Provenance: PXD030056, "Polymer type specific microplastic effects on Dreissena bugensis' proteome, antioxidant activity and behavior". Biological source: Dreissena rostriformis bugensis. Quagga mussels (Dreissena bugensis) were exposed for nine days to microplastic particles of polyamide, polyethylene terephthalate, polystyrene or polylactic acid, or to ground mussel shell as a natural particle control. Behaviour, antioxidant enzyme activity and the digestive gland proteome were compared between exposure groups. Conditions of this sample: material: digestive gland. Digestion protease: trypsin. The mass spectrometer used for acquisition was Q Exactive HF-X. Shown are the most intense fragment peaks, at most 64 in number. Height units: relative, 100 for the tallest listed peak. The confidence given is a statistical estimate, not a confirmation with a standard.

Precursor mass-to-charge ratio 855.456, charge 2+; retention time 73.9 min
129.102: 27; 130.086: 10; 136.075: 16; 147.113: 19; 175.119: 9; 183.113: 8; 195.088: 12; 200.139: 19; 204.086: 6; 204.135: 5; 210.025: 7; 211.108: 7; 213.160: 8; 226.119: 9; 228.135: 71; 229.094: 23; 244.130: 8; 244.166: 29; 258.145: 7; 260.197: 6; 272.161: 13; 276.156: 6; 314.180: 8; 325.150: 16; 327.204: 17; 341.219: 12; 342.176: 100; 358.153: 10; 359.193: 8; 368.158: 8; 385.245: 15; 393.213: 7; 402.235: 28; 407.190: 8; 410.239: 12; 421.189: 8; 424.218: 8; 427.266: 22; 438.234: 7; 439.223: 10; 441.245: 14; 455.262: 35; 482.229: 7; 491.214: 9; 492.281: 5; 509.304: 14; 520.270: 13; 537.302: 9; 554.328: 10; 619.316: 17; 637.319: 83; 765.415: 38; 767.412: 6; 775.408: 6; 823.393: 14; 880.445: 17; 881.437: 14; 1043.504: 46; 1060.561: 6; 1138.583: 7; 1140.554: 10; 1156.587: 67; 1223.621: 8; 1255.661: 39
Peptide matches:
1) LNNLVLYDKPTYEK: 99%
Theoretical neutral mass: 1708.9036 Da | Explained intensity: 70% | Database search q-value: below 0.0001 | Protein match: 40S ribosomal protein S25 (DPMN_079627, A0A9D3YTG2) | Residues the ladder does not order: L1-N2, P10-T11
Fragment matches:
y1-H2O: 129.102
y1-NH3: 130.086
immonium Y: 136.075
y1: 147.113
a2: 200.139
b2-NH3: 211.108
int. LV: 213.160
b2: 228.135
int. NN: 229.094
int. DK: 244.130
y2-H2O: 258.145
y2: 276.156
a3: 314.180
b3-NH3: 325.150
int. NLV: 327.204
b3: 342.176
int. YDK: 407.190
a4: 427.266
b4-NH3: 438.234
y3: 439.223
int. NNLV: 441.245
b4: 455.262
int. PTYE: 491.214
b9²⁺: 537.302
b5: 554.328
y5: 637.319
y6: 765.415
y7: 880.445
y8: 1043.504
y9-H2O: 1138.583
y9: 1156.587
y10: 1255.661